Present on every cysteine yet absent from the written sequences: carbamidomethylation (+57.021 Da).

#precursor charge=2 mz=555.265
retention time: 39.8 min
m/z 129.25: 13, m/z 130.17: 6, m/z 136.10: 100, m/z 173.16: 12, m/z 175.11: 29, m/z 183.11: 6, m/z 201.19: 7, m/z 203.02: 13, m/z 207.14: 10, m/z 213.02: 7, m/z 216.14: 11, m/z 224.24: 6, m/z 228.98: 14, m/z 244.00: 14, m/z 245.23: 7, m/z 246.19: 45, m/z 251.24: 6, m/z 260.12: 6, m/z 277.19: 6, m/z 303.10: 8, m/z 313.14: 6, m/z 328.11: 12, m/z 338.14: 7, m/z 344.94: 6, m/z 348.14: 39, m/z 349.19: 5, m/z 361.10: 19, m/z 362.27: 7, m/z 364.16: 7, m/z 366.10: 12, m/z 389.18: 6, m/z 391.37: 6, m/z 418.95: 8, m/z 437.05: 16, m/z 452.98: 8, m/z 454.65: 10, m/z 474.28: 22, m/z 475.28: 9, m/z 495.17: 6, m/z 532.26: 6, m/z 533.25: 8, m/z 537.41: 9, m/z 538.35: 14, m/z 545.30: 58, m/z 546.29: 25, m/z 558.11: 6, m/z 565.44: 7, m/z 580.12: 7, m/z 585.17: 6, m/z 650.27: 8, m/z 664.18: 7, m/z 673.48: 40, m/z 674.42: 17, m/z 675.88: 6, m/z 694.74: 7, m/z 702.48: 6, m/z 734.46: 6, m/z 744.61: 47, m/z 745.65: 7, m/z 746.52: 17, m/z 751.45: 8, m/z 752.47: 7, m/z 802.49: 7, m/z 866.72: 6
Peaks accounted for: y2 +AR (246.19), y3 +D (361.10), y4 +L (474.28), y5 +A (545.30), y6 +Q (673.48), y7 +A (744.61), b2 +DS (203.02), b3 +Y (366.10), b4 +A (437.05), b3-H2O (348.14), a3 (338.14), y1 or a2 (175.11), imm(Y) (136.10), y3 13C (362.27), y4 13C (475.28), y6 13C (674.42), y7 13C (745.65)
Putative IDs:
* DSYAQALDAR (0.99)
Molecular formula: C46H72N14O18
Calculated mass: 1108.5149 Da
Intensity explained: 55%
Backbone bonds with an ion: 7 of 9
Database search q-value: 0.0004
Protein match: Peptide methionine sulfoxide reductase MsrA (msrA, A0A1S1P4F3)
Taxon: Methylorubrum extorquens
Precursor neutral mass: 1108.515 Da
Residues whose order the peaks leave open: D1-S2, A9-R10

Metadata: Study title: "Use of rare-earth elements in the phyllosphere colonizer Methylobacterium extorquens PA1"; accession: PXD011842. Sample from Methylorubrum extorquens PA1. Sample details: strain: PA1; material: bacterial cells. Peptides were produced with trypsin as the protease. Instrument: Orbitrap Fusion, HCD. Fragment tolerance: 0.5 m/z.